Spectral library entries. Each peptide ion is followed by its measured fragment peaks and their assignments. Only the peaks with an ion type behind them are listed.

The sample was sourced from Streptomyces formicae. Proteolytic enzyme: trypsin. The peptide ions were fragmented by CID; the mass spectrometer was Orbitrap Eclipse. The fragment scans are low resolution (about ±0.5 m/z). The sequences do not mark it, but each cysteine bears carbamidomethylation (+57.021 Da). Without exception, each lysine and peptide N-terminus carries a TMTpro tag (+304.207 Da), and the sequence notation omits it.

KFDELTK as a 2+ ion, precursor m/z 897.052
- peak 999.6 / 1000 b3
- peak 794.5 / 650 y4
- peak 737.6 / 352 b1
- peak 1056.5 / 318 y6
- peak 1128.6 / 306 b4
- peak 1241.7 / 298 b5
- peak 1342.7 / 277 b6
- peak 552.4 / 237 y2
- peak 665.5 / 229 y3
- peak 451.3 / 221 y1
- peak 888.0 / 201 p-18^2
- peak 1000.7 / 137 b3 M+1
- peak 776.4 / 116 y4-18
- peak 909.6 / 91 y5
- peak 795.6 / 86 y4 M+1
- peak 884.5 / 78 b2
- peak 738.5 / 65 b1 M+1
- peak 1057.6 / 57 y6 M+1
Confidence: 0.99

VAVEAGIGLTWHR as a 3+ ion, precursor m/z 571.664
- peak 769.5 / 1000 y6
- peak 831.5 / 828 b6
- peak 501.3 / 520 b8^2
- peak 599.3 / 423 y4
- peak 703.5 / 376 b4
- peak 416.2 / 352 b6^2
- peak 498.3 / 322 y3
- peak 770.0 / 316 b12^2
- peak 774.5 / 301 b5
- peak 475.4 / 287 b2
- peak 712.4 / 203 y5
- peak 939.6 / 203 y8
- peak 385.2 / 189 y6^2
- peak 505.9 / 186 y9^2
- peak 600.3 / 142 y4 M+1
- peak 404.2 / 127 b1
- peak 944.5 / 121 b7
Confidence: 0.99